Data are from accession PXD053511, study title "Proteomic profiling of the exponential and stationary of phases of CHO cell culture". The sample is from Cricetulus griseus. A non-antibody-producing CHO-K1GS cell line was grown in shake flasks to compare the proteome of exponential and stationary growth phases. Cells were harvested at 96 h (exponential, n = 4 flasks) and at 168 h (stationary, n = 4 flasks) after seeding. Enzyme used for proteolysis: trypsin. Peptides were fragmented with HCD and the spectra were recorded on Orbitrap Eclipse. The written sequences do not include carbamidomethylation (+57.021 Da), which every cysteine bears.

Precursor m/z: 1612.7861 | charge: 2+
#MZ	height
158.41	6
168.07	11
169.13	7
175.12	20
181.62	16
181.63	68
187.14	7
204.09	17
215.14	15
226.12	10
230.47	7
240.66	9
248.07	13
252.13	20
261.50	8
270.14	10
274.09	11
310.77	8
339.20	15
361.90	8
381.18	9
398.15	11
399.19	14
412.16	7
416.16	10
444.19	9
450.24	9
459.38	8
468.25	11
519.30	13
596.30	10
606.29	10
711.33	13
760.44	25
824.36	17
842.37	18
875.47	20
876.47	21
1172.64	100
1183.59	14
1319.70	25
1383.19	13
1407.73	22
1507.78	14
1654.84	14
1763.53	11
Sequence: TLSCPATEPQIEQDFTSFPSIDLQQMLK
P(correct): 0.90
Modifications: only the fixed ones; Molecular formula: C141H222N34O48S2; Share of listed intensity explained: 52%; Backbone bonds with an ion: 8 of 27; Precursor neutral mass: 3223.558 Da; Order taken from the database: T1-L2, S3-D14, T16-S17, P19-I21, L23-Q24, Q25-K28
Peaks accounted for:
mz,ion
187.14,a2
215.14,b2
252.13,internal PAT-H2O
270.14,internal PAT
339.20,internal PQI
399.19,internal PATE
416.16,internal SCPA
444.19,b4-H2O
468.25,internal EPQI
519.30,y4
596.30,internal PQIEQ
711.33,internal PQIEQD
760.44,y6
842.37,b8-H2O
875.47,y7
876.47,y7 M+1
1172.64,y10
1319.70,y11
1507.78,y13
1654.84,y14